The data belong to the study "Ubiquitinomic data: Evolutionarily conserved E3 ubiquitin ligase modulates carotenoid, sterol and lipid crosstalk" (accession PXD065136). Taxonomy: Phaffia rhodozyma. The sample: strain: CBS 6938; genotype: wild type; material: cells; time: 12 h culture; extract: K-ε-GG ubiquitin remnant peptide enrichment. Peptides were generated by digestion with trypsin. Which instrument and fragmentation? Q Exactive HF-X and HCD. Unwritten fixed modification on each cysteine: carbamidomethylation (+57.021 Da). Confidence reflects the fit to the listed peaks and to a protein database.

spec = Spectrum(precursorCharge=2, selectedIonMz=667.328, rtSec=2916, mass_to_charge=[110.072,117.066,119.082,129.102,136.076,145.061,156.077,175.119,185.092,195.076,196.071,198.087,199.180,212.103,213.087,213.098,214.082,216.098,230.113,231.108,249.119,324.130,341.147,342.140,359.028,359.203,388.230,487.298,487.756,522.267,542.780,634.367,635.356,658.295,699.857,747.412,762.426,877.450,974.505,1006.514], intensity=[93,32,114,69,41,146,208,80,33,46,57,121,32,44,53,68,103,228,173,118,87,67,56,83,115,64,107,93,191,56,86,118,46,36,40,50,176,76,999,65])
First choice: GSSQPDQFVNVR [0.99]
Formula: C56H88N18O20
Protein match: Eukaryotic translation initiation factor 3 subunit D (A0A0F7SMQ5)
Identified fragments:
y1 175.119
y3 388.230
y4 487.298
y5 634.367
y6 762.426
y7 877.450
y8 974.505
y8++ 487.756
b2 145.061
y9-H2O++ 542.780
b3-H2O 214.082
b4-H2O 342.140
a2 117.066
PD-CO internal 185.092
SQ-H2O internal 198.087
PD internal 213.087
SQ internal 216.098
QPD internal 341.147